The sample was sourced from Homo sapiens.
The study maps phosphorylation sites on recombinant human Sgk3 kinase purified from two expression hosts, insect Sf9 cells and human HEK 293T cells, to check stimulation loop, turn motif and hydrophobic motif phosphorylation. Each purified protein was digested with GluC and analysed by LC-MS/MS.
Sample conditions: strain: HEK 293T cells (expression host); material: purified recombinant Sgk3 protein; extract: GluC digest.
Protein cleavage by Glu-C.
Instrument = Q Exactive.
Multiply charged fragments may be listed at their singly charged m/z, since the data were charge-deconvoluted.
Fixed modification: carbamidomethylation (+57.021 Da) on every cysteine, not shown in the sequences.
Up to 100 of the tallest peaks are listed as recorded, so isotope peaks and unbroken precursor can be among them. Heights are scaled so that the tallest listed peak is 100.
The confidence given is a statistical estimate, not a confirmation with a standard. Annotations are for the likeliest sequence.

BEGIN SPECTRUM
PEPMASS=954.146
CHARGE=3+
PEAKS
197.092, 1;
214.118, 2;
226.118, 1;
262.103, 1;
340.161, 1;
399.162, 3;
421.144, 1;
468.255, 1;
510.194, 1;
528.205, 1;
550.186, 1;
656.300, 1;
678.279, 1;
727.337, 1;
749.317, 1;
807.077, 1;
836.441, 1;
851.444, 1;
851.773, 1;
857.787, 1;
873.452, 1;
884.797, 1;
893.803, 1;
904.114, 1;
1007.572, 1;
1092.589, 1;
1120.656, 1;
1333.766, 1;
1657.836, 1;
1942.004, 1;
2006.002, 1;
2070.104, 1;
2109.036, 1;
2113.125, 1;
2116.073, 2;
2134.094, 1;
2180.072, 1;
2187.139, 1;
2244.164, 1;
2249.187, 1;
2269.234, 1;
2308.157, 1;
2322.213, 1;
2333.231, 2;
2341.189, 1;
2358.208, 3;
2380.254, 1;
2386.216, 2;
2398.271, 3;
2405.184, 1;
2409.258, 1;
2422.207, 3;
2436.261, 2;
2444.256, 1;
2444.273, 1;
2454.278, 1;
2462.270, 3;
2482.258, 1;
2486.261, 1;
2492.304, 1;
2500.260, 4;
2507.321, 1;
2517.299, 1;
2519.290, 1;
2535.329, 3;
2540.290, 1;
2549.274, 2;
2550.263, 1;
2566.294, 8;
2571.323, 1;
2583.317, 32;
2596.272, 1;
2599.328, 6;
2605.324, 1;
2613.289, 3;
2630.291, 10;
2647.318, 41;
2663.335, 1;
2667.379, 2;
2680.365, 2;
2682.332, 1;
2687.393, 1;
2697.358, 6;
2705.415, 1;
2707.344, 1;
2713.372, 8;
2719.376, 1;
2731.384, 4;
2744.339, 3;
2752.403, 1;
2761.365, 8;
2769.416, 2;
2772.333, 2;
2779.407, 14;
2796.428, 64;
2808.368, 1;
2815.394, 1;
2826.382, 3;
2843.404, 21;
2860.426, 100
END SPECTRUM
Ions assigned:
262.103: y2
399.162: y3
550.186: y4
678.279: y5
749.317: y6
2109.036: y17
2180.072: y18
2308.157: y19
2422.207: y20
2647.318: y22
2761.365: y23
214.118: b2
1333.766: b12
2462.270: b21
2599.328: b22
2713.372: b23
2116.073: y18-CH4SO
2244.164: y19-CH4SO
2358.208: y20-CH4SO
2405.184: y20-NH3
2486.261: y21-CH4SO
2583.317: y22-CH4SO
2630.291: y22-NH3
2697.358: y23-CH4SO
2744.339: y23-NH3
197.092: b2-NH3
2398.271: b21-CH4SO
2444.256: b21-H2O
2535.329: b22-CH4SO
2571.323: a22
2860.426: p
340.161: int(NPQ)
468.255: int(PQNK)
Sequence: VNPQNKAARLQISM[+15.9949]CQKKAKEHNE with a sodium ion in place of a proton (+21.982 Da) (unlocalised) - about even, 40%